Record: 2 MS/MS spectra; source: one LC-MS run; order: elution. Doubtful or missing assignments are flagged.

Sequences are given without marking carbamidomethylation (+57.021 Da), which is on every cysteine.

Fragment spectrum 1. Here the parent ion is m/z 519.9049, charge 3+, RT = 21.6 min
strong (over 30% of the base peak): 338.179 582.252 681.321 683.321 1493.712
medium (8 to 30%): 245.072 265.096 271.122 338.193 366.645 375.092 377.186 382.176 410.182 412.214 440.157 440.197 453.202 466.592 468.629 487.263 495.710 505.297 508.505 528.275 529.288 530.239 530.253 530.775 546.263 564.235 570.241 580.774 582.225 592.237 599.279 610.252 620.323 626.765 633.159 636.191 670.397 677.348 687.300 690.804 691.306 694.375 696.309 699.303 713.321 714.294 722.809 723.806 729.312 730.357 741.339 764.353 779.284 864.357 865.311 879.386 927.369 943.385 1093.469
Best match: LKNMQDM(ox)VEDYR (confidence 99%)
Modified residues: oxidation on M7
Mass error: -2.2 ppm
Matched intensity: 37%
Source protein: Keratin, type II cytoskeletal 1 (KRT1, P04264)
Peptide ends: one end was not made by the enzyme
Order taken from the database: K2-M4, Y11-R12
Ions assigned:
m/z 338.179: y2
m/z 453.202: y3
m/z 487.263: b4
m/z 564.235: y4-18
m/z 582.252: y4
m/z 681.321: y5
m/z 713.321: b6-17
m/z 714.294: y11-17^2
m/z 722.809: y11^2
m/z 730.357: b6
m/z 764.353: y6-64
m/z 879.386: y7-64
m/z 943.385: y7

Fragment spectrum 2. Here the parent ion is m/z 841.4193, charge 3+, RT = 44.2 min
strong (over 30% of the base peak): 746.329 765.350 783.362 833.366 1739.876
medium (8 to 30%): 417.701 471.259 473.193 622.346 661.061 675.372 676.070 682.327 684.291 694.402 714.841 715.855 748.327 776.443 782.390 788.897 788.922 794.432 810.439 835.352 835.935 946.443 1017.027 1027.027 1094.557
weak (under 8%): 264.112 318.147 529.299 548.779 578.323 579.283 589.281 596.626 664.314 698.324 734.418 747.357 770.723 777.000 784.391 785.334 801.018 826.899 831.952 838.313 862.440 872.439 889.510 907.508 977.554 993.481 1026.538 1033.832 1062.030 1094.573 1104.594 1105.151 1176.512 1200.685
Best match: AQ(deam)SNAPNVPLTPGVQTISPMPMDR (confidence 40%); else AQSN(deam)APNVPLTPGVQTISPMPMDR (confidence 40%); else AQSNAPN(deam)VPLTPGVQTISPMPMDR (confidence 5%)
These differ only in where the modification sits.
Source protein: Multicopper oxidase PcoA (CCNA_01015, A0A0H3C598)
Ions assigned under the best match:
m/z 473.193: b5
m/z 579.283: y10-18^2
m/z 684.291: b7
m/z 714.841: y13^2
m/z 746.329: y6
m/z 765.350: b8-18
m/z 783.362: b8
m/z 833.366: y7
m/z 946.443: y8
m/z 993.481: b10
m/z 1017.027: y19-17^2
m/z 1094.557: b11
m/z 1739.876: y16

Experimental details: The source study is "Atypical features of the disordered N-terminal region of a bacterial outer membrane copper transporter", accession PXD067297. In terms of species, the sample is from Caulobacter vibrioides NA1000. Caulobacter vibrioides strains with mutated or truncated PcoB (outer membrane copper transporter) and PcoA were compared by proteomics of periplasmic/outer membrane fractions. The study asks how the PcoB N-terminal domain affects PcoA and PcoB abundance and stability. Conditions of this sample: strain: NA1000; medium: PYE. Enzyme used for proteolysis: trypsin. The spectra were recorded on timsTOF Pro.